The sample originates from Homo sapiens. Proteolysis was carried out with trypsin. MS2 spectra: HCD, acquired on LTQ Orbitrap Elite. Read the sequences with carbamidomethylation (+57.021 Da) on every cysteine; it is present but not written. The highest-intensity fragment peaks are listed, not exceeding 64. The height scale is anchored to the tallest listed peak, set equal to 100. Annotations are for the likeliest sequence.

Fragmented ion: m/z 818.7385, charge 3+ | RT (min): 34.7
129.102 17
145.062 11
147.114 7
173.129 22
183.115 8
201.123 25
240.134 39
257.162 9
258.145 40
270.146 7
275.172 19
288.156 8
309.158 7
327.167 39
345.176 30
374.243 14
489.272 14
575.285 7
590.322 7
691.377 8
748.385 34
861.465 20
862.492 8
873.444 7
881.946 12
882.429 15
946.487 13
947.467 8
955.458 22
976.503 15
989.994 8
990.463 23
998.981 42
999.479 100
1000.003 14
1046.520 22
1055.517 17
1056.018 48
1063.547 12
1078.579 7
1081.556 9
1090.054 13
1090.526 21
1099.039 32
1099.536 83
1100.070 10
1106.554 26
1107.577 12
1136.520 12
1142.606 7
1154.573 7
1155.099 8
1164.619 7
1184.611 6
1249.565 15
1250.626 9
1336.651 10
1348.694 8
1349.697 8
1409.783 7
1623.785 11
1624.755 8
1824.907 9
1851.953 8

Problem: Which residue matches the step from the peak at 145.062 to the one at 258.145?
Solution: Here the gap is 113.083, a match for leucine or isoleucine (L/I) with its residue mass of 113.084.

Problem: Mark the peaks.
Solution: y1+ +K = 147.114, y2+ +Q = 275.172, y3+ +V = 374.243, y4+ +D = 489.272, y5+ +T = 590.322, y7+ +GT = 748.385, y8+ +L = 861.465, y9+ +D = 976.503, y10+ +S = 1063.547, y17++ = 955.458, y18++ +S = 998.981, y19++ +L = 1055.517, y20++ +S = 1099.039, b2+ +GS = 145.062, b3+ +L = 258.145, b4+ +S = 345.176, b10+ = 1106.554, b17++ = 882.429, b21++ = 1090.526, b22++ +Q = 1154.573, y1-H2O+ = 129.102, y2-H2O+ = 257.162, y10-NH3+ = 1046.520, y18-NH3++ = 990.463, b3-H2O+ = 240.134, b4-H2O+ = 327.167, int. SL-CO = 173.129, int. SL-H2O = 183.115, int. SL = 201.123, int. SLS-H2O = 270.146, int. SLS = 288.156

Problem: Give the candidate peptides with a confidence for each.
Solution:
* GSLSLSFEREPSTSDLGTTDVQK (0.99)

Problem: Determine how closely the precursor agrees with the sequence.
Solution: m/z calculated: 818.7380. Resulting error: +0.6 ppm.

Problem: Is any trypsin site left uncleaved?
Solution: 1 found, after R9.

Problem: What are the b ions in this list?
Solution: b2, b3, b4, b10, b17, b21 and b22.

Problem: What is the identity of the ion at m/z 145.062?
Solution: The annotation at m/z 145.062 is b2+, which stands for the first 2 residues (GS), charge 1+.